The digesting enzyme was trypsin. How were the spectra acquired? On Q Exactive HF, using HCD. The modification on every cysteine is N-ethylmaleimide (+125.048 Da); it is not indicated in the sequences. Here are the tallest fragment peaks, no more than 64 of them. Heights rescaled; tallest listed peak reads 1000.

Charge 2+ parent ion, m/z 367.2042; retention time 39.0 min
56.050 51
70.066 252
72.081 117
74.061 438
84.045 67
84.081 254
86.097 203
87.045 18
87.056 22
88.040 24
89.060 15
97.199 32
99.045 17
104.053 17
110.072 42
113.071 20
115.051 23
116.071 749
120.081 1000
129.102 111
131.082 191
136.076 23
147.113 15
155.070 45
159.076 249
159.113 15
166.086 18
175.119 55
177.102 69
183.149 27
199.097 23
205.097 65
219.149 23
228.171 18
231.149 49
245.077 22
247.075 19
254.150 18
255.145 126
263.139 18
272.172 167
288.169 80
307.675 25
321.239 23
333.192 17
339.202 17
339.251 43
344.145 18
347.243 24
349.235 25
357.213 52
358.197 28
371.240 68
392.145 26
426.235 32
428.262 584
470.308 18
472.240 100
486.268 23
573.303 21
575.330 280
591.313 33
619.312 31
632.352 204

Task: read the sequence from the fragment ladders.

The precursor appears at m/z 367.2042 with charge 2+; its neutral mass is 732.394 Da.

Here is the y series, read from the C-terminus and starting from water plus a proton (19.018):
y1 175.119: +156.101 = R
y2 272.172: +97.053 = P
y3 371.240: +99.068 = V
y4 428.262: +57.022 = G
y5 575.330: +147.068 = F
y6 632.352: +57.022 = G
The last y ion falls 101.05 short of MH+, which corresponds to T

Peptide matched to the spectrum: TGFGVPR, computed mass 732.392 Da.

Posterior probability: 99%
Assignments: {"Imm-P": 70.07, "Imm-V": 72.08, "a1": 74.06, "Imm-F": 120.08, "a2": 131.08, "b2": 159.08, "y1": 175.12, "int(GF-28)": 177.10, "int(GF)": 205.10, "int(GVP)": 254.15, "y2-17": 255.15, "y2": 272.17, "y5^2": 288.17, "parent-18^2": 358.20, "y3": 371.24, "y4": 428.26, "y5": 575.33, "y6": 632.35}